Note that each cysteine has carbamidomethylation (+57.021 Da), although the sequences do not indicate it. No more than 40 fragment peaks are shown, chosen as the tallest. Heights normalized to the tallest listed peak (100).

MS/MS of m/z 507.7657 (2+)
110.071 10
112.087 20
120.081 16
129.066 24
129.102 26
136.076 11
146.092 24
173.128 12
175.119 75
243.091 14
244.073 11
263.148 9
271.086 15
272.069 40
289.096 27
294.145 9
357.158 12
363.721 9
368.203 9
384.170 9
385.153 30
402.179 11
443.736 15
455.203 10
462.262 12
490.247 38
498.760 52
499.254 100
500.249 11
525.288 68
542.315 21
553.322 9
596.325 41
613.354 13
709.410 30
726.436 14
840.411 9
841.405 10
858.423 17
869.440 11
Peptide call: QCLAPNRR
ID confidence: firm
Calculated mass: 1013.5189 Da | Error: -2.0 ppm | Bond coverage: 5 of 7 | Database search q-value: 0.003 | Precursor neutral mass: 1013.517 Da | Order not fixed by the main ion series: P5-R7
Labelled peaks: 112.087 [R-NH3 immonium] | 175.119 [y1] | 263.148 [y4-NH3 2+] | 271.086 [b2-H2O] | 272.069 [b2-NH3] | 289.096 [b2] | 363.721 [y6 2+] | 368.203 [internal PNR] | 384.170 [b3-H2O] | 385.153 [b3-NH3] | 402.179 [b3] | 443.736 [y7 2+] | 455.203 [b4-H2O] | 498.760 [prec-H2O 2+] | 499.254 [prec-NH3 2+] | 525.288 [y4-NH3] | 542.315 [y4] | 596.325 [y5-NH3] | 613.354 [y5] | 709.410 [y6-NH3] | 726.436 [y6] | 840.411 [b7] | 869.440 [y7-NH3]

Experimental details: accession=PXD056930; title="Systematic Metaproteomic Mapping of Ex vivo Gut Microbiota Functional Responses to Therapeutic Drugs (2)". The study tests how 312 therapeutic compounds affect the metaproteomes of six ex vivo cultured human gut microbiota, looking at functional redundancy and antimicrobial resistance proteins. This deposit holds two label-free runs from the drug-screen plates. Experimental condition: organism: human gut metagenome; material: feces (ex vivo cultured gut microbiota). Protease for the digest: trypsin. The mass spectrometer used was Orbitrap Exploris 480, with HCD as the fragmentation method.